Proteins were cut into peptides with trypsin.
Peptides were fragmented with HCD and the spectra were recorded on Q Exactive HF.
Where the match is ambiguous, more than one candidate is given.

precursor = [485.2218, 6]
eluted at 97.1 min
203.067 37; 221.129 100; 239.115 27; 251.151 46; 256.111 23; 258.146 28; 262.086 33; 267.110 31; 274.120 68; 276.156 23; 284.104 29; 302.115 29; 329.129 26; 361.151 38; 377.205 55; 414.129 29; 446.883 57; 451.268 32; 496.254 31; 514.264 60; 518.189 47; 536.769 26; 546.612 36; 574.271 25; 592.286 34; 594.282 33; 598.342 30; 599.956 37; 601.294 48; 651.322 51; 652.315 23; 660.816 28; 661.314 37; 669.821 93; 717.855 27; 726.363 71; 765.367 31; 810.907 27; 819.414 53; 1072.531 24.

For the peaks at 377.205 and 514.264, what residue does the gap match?
The residue mass of histidine (H) is 137.059, which matches the gap of 137.059.

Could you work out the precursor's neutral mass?
Using (m/z − 1.00728) × 6, the mass is 2905.287 Da.

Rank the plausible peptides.
SN[+0.9840]WEAGNTFTC[+57.0215]SVLHEGLHNHHTEK
How sure: 0.90

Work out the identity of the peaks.
b2 (203.067) | internal HT (239.115) | internal LH (251.151) | y2-H2O (258.146) | internal TC[+57.0215] (262.086) | internal HE (267.110) | internal N[+0.9840]W-CO (274.120) | y2 (276.156) | internal N[+0.9840]W (302.115) | a3 (361.151) | y3 (377.205) | y11+++ (446.883) | y4-H2O (496.254) | y4 (514.264) | b4 (518.189) | y9++ (536.769) | y14+++ (546.612) | y10-H2O++ (592.286) | y15+++ (599.956) | y10++ (601.294) | y5 (651.322) | y11-H2O++ (660.816) | y11-NH3++ (661.314) | y11++ (669.821) | y12-NH3++ (717.855) | y12++ (726.363) | y6 (765.367) | y14-NH3++ (810.907) | y14++ (819.414) | y9 (1072.531)

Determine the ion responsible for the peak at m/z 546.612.
Peak m/z 546.612 -> y14+++: the last 14 residues (SVLHEGLHNHHTEK), charge 3+.

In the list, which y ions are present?
y2, y3, y4, y5, y6, y9, y10, y11, y12, y14 and y15.

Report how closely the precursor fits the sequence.
Compared with the calculated m/z (485.2212), the error amounts to +1.1 ppm.